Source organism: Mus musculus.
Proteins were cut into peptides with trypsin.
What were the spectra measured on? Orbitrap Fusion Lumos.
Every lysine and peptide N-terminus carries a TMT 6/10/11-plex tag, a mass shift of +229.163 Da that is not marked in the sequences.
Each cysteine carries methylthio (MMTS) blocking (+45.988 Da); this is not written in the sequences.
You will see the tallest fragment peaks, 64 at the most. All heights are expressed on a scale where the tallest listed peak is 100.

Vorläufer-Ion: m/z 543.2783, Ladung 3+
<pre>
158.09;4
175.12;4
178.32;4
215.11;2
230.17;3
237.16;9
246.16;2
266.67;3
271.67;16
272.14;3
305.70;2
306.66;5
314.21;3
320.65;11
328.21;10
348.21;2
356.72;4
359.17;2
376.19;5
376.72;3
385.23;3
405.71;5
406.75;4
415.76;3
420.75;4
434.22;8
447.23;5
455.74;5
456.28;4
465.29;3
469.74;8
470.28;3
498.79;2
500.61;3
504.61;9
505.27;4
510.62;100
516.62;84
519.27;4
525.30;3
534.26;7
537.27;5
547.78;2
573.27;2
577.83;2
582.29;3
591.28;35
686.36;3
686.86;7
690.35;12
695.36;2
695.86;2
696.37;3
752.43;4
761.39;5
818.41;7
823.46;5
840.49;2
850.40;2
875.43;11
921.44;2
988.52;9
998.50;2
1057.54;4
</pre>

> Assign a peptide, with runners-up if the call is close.
SRS[Phospho]LGGAVGSASGGR (confidence 95%); S[Phospho]RSLGGAVGSASGGR (confidence 5%)
Positional isomers that this scan does not fully resolve.

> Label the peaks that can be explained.
175.12 (y1), 376.19 (y4), 447.23 (y5), 534.26 (y6), 591.28 (y7), 690.35 (y8), 761.39 (y9), 818.41 (y10), 875.43 (y11), 988.52 (y12), 237.16 (b2²⁺), 320.65 (b3²⁺), 405.71 (b5²⁺), 434.22 (b6²⁺), 469.74 (b7²⁺), 519.27 (b8²⁺), 547.78 (b9²⁺), 158.09 (y1-NH3), 215.11 (y2-NH3), 272.14 (y3-NH3), 359.17 (y4-NH3), 573.27 (y7-H2O), 1057.54 (y13-H3PO4), 271.67 (b3-H3PO4²⁺), 328.21 (b4-H3PO4²⁺), 356.72 (b5-H3PO4²⁺), 850.40 (b6-NH3), 385.23 (b6-H3PO4²⁺), 840.49 (b7-H3PO4), 921.44 (b7-NH3), 420.75 (b7-H3PO4²⁺), 470.28 (b8-H3PO4²⁺), 498.79 (b9-H3PO4²⁺), 582.29 (b10-H2O²⁺), 577.83 (b11-H3PO4²⁺), 510.62 (p-H3PO4³⁺), 537.27 (p-H2O³⁺), 230.17 (whole tag)

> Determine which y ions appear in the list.
y1, y4, y5, y6, y7, y8, y9, y10, y11 and y12.

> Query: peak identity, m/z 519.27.
You are looking at b8²⁺ at m/z 519.27, which corresponds to the first 8 residues (SRSLGGAV), charge 2+.

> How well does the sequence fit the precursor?
With a calculated m/z of 543.2753, the error comes to +5.5 ppm.